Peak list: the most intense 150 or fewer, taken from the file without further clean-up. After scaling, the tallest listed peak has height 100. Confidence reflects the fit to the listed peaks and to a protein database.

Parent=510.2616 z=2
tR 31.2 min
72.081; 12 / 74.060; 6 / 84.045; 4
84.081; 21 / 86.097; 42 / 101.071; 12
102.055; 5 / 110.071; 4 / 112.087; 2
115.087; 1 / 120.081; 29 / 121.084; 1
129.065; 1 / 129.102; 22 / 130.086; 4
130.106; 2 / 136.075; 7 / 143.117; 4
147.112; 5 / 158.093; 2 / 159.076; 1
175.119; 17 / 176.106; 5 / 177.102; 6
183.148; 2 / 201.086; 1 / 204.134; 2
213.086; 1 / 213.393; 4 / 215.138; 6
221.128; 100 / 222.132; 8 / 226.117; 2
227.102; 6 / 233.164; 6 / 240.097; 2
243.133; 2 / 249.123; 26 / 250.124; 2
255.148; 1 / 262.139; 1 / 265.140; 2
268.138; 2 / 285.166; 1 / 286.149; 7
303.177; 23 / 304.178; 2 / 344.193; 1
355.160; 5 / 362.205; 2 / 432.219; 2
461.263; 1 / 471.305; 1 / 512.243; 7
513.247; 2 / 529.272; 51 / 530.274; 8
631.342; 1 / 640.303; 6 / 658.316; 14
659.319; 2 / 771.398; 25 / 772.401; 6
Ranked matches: {"TFIEPEQR": "99%"}
PTMs: none | Molecular formula: C45H70N12O15 | Intensity explained: 78% | Backbone bonds with an ion: 6 of 7 | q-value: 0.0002 | Precursor neutral mass: 1018.509 Da | Stretches of unproven order: T1-F2
Assignments:
74.060 → a1
84.045 → Imm-E-H2O
86.097 → Imm-L/I
101.071 → Imm-Q
102.055 → Imm-E
112.087 → Imm-R-NH3
120.081 → Imm-F
121.084 → Imm-F iso1
158.093 → y1-NH3
175.119 → y1
215.138 → internal IE-CO
221.128 → a2
222.132 → a2 iso1
227.102 → internal EP
243.133 → internal IE
249.123 → b2
265.140 → y4++
285.166 → y2-H2O
286.149 → y2-NH3
303.177 → y2
304.178 → y2 iso1
344.193 → b3-H2O
355.160 → internal PEQ
362.205 → b3
432.219 → y3
512.243 → y4-NH3
513.247 → y4-NH3 iso1
529.272 → y4
530.274 → y4 iso1
640.303 → y5-H2O
658.316 → y5
659.319 → y5 iso1
771.398 → y6
772.401 → y6 iso1

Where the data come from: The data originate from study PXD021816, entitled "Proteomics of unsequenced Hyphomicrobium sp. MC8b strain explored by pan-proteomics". The sample comes from Hyphomicrobium sp. MC8b. Sample details: strain: MC8b; material: cells; medium: mineral minimal medium; time: exponential phase; genome: PRJEB40967. Proteins were cut into peptides with trypsin. The measurements were made on Q Exactive HF.